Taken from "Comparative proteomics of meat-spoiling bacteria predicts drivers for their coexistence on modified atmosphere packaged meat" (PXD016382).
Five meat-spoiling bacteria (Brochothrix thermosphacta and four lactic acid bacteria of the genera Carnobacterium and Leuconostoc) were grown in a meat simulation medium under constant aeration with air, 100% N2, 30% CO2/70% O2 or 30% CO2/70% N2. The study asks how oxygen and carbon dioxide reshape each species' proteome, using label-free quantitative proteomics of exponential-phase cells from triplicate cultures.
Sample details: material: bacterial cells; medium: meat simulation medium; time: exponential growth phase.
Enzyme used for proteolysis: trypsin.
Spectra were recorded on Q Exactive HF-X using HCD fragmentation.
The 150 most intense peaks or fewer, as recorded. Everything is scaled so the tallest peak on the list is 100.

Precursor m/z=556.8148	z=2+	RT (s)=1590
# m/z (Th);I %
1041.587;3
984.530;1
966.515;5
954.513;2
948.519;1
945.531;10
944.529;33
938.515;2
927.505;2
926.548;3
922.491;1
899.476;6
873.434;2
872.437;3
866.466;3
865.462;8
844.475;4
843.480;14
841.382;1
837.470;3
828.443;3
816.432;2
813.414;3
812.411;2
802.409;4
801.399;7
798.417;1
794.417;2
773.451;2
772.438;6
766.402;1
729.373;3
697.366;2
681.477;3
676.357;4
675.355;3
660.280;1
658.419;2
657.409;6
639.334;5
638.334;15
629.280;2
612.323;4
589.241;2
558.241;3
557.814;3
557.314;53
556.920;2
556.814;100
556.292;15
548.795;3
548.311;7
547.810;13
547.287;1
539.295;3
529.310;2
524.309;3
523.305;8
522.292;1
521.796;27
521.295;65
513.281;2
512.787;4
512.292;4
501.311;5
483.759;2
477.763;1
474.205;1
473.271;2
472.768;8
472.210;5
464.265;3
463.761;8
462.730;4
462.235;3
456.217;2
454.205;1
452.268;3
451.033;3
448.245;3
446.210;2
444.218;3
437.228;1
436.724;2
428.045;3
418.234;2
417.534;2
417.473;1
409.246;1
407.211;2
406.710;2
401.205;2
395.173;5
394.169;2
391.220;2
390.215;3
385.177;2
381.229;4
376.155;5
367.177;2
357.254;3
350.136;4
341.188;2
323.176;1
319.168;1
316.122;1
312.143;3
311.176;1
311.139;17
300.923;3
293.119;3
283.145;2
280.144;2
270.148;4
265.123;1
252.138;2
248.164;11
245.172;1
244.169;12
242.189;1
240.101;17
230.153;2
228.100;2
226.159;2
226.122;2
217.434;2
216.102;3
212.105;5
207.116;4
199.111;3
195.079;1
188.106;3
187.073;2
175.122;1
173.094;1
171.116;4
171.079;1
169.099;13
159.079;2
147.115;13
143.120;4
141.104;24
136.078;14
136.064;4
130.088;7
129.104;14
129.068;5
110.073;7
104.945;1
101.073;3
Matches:
1. APTADRPGVTK - 99%
Modifications: none
Formula: C47H81N15O16
Calculated monoisotopic mass: 1111.5986 Da
Precursor mass error: +14.8 ppm
Intensity explained: 62%
Bond coverage: 9 of 10
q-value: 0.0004
Neutral mass: 1111.615 Da
Termini: one end was not made by the enzyme
Order not fixed by the main ion series: P7-G8
Fragment annotation: 147.115 [y1], 248.164 [y2], 501.311 [y5], 657.409 [y6], 772.438 [y7], 843.480 [y8], 944.529 [y9], 472.768 [y9^2+], 1041.587 [y10], 521.295 [y10^2+], 169.099 [b2], 270.148 [b3], 341.188 [b4], 456.217 [b5], 612.323 [b6], 766.402 [b8], 865.462 [b9], 966.515 [b10], 483.759 [b10^2+], 129.104 [y1-H2O], 130.088 [y1-NH3], 230.153 [y2-H2O], 927.505 [y9-NH3], 463.761 [y9-H2O^2+], 512.292 [y10-H2O^2+], 512.787 [y10-NH3^2+], 252.138 [b3-H2O], 323.176 [b4-H2O], 141.104 [a2], 837.470 [a9], 938.515 [a10], 547.810 [precursor-H2O^2+], 556.814 [precursor^2+], 159.079 [internal AD-CO], 171.116 [internal PT-CO], 173.094 [internal TA], 187.073 [internal AD], 199.111 [internal PT], 385.177 [internal PTAD], 638.334 [internal PTADRP], 464.265 [y9-H2O^2+ iso1], 473.271 [y9^2+ iso1], 521.796 [y10^2+ iso1], 548.311 [precursor-H2O^2+ iso1], 557.314 [precursor^2+ iso1], 557.814 [precursor^2+ iso2], 639.334 [internal PTADRP iso1], 866.466 [b9 iso1], 945.531 [y9 iso1]